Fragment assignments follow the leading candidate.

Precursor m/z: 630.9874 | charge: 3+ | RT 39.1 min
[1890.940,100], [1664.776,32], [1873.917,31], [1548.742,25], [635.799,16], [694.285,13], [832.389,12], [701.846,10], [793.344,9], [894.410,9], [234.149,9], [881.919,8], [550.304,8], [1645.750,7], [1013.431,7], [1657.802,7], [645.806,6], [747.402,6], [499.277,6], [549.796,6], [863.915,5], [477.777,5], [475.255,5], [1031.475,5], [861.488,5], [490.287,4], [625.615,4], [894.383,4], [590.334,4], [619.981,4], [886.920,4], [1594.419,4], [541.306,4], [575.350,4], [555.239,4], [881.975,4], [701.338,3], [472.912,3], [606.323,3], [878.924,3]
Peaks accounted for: none made
Peptide call: unidentified
Observed mass: 1889.940 Da

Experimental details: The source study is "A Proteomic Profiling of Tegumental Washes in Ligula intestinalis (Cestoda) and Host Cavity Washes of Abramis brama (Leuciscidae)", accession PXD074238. Digest: trypsin. Mass spectrometer: timsTOF Pro.